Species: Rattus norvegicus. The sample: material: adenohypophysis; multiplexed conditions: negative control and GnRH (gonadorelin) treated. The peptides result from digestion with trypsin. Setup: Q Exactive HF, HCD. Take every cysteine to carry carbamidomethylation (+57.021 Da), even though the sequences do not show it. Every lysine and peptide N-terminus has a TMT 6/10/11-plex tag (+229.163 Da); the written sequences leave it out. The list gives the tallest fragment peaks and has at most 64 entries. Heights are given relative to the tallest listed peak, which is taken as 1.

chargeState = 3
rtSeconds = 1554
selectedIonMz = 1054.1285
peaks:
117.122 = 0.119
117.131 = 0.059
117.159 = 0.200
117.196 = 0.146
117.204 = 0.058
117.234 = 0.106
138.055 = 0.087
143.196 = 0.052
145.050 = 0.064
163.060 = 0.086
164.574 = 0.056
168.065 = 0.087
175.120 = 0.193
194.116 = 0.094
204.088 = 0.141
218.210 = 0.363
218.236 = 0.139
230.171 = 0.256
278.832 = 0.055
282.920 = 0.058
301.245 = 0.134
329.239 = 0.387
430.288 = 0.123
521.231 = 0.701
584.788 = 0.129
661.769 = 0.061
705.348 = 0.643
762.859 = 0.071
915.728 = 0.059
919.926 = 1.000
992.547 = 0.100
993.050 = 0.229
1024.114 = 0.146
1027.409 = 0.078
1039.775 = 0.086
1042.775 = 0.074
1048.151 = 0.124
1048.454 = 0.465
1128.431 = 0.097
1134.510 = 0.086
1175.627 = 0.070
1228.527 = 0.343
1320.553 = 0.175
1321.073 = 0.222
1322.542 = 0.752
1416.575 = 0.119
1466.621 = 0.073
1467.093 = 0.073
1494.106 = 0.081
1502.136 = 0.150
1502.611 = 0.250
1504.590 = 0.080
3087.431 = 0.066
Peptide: VTCDGSYRPVCAQDGHTYNNDCWR
Assignment confidence: probable
Elemental formula: C128[13C]4H195N40[15N]O44S3 | Monoisotopic mass: 3159.3548 Da | Precursor mass error: +2.8 ppm | Share of listed intensity explained: 56% | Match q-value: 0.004 | Protein: Agrin (Agrn, P25304) | Taxon: Rattus norvegicus | Precursor neutral mass: 3159.364 Da | Residues the ladder does not order: C3-D4, G5-R8, P9-C11, A12-D14, G15-T17, Y18-D21, C22-W23
Matched peaks:
175.120: y1
521.231: y3
1027.409: y7
1322.542: y10
661.769: y10++
1228.527: y20++
1416.575: y23++
329.239: b1
430.288: b2
705.348: b4
584.788: b8++
762.859: b11++
919.926: b14++
301.245: a1
1048.454: prec-NH3+++
230.171: whole tag